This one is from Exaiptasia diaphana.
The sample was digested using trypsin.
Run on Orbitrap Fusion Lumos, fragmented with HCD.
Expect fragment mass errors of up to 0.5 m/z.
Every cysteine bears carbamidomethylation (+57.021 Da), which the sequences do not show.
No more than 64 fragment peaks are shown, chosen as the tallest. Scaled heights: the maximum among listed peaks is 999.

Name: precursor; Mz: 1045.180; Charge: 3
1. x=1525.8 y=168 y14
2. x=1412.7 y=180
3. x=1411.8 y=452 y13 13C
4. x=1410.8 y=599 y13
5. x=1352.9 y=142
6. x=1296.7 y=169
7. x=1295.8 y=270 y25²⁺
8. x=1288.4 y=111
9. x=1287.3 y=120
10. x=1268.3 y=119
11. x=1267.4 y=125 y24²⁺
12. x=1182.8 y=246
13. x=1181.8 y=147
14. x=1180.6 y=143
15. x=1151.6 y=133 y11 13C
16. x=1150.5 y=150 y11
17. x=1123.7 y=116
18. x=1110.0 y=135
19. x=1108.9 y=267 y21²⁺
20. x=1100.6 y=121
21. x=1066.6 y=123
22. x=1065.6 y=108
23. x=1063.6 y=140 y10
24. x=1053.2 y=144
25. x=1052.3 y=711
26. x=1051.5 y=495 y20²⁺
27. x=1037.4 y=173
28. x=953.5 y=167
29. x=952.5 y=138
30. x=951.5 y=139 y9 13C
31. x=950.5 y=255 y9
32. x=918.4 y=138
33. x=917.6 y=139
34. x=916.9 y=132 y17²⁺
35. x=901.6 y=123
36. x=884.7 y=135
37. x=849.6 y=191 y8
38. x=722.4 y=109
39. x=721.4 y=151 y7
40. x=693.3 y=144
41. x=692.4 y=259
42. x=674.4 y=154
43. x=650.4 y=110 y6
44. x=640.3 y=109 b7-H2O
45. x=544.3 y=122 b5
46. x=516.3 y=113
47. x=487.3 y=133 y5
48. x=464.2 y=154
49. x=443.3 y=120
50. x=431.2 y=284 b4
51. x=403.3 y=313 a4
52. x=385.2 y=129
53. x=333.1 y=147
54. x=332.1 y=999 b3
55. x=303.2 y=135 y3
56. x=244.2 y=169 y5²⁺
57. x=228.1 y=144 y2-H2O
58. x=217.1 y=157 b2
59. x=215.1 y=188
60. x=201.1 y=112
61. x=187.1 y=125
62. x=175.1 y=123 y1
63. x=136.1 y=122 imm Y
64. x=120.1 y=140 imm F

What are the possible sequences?
TDDVLGGLFNPGDGHIDPYSLTQAYAIGAR (99%)

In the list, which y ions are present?
y1, y3, y5, y6, y7, y8, y9, y10, y11, y13, y14, y17, y20, y21, y24 and y25.

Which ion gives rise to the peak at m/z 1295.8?
Peak at m/z 1295.8, assigned y25²⁺: the last 25 residues (GGLFNPGDGHIDPYSLTQAYAIGAR), charge 2+.

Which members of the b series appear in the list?
b2, b3, b4 and b5.